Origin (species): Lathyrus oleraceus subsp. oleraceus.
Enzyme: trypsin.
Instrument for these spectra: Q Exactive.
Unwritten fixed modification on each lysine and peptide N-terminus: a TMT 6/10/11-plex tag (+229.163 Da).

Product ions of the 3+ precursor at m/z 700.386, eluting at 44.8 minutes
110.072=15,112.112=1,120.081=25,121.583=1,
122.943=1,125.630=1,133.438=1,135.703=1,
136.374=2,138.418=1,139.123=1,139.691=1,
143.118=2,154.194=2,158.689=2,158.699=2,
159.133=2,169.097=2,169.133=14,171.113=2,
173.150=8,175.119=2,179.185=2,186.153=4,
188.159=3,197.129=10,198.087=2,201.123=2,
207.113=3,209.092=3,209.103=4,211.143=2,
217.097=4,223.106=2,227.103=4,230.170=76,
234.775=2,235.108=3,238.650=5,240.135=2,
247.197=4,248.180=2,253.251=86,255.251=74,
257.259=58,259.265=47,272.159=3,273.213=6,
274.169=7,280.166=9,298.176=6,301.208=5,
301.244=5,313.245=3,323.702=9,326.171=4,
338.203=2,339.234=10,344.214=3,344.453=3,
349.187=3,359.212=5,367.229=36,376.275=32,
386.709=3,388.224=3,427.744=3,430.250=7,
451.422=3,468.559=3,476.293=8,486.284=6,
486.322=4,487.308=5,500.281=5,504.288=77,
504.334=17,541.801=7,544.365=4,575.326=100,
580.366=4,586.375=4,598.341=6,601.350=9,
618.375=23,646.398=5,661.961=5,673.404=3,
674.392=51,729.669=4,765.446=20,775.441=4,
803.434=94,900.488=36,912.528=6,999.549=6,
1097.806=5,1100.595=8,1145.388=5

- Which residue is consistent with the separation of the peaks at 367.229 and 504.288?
  The interval measures 137.059 and matches histidine (H), residue mass 137.059.

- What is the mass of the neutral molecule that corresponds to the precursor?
  The expression (m/z − 1.00728) × 3 evaluates to 2098.136 Da.

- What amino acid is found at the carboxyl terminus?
  K, that is, lysine.

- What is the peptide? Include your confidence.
  HHAVEPVTSFFNQK [99%]

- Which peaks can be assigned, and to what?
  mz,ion
376.275,y1
504.334,y2
618.375,y3
765.446,y4
367.229,b1
504.288,b2
575.326,b3
674.392,b4
803.434,b5
900.488,b6
999.549,b7
500.281,b7++
1100.595,b8
486.322,y2-H2O
487.308,y2-NH3
601.350,y3-NH3
541.801,b8-H2O++
339.234,a1
476.293,a2
646.398,a4
775.441,a5
143.118,internal-AV-CO
169.133,internal-PV-CO
171.113,internal-AV
197.129,internal-PV
201.123,internal-VT
207.113,internal-SF-CO
209.092,internal-EP-H2O
209.103,internal-HA
217.097,internal-SF-H2O
227.103,internal-EP
235.108,internal-SF
280.166,internal-PVT-H2O
298.176,internal-PVT
326.171,internal-VEP
110.072,imm H
120.081,imm F
230.170,whole tag

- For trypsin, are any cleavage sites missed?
  Count: 0.

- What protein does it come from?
  Phenylcoumaran benzylic ether reductase Betv6 (KIW84_024590, A0A9D5BCX8, Pisum sativum), residues 120 to 133.

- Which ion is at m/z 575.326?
  m/z 575.326: b3, the first 3 residues (HHA), charge 1+.